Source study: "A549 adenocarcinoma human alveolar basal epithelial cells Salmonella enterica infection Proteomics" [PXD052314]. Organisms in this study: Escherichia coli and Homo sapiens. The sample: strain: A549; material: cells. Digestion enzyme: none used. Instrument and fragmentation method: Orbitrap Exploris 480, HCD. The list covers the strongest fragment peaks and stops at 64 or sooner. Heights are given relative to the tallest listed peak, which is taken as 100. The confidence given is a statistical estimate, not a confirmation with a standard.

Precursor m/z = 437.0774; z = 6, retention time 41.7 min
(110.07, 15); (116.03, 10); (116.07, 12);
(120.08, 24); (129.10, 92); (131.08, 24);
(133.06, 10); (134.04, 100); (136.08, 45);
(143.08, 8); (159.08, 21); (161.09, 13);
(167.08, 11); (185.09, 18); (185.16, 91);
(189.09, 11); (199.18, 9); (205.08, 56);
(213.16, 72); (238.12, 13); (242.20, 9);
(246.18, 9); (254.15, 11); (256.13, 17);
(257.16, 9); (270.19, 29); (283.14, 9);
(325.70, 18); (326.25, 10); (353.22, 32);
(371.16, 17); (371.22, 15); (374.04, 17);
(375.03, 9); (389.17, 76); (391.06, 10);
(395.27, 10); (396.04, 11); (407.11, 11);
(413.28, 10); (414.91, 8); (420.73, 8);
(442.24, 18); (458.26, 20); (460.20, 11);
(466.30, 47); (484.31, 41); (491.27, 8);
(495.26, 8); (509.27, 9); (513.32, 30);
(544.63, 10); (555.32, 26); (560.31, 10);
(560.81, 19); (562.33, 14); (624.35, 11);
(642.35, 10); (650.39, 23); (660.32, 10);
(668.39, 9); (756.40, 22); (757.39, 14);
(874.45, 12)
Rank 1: RIMGPNYTPGKKEDLYLKPIQR
Assignment confidence: uncertain
Close rivals: none in contention
Matched peaks: 136.08 -> immonium Y, 513.32 -> y4, 270.19 -> b2, 458.26 -> b4, 562.33 -> y14+++, 242.20 -> a2, 257.16 -> y4++